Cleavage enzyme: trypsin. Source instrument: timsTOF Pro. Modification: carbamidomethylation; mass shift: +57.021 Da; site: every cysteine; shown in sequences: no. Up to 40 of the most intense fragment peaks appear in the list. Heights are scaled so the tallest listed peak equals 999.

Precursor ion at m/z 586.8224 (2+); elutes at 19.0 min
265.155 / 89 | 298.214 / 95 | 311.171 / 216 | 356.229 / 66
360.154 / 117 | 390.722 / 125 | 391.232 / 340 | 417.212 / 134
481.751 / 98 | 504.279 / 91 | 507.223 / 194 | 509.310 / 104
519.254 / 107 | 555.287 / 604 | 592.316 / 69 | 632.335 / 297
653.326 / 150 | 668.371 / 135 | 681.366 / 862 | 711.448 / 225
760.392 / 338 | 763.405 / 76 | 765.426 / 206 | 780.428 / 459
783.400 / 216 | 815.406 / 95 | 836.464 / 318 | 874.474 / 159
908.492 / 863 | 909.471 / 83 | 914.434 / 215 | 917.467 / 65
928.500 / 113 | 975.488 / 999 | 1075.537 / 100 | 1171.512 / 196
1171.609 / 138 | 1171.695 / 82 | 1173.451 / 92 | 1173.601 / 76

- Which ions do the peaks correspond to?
  265.155  y2
763.405  y7
917.467  y9
509.310  b5
681.366  b7
780.428  b8
390.722  b8++
908.492  b9
504.279  b10++
311.171  internal PGVG

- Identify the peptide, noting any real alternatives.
  * RVPGVGDVQVF, probability 99%

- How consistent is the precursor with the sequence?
  The m/z should be 586.8248 in theory, so the error is -4.0 ppm.

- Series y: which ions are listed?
  y2, y7 and y9.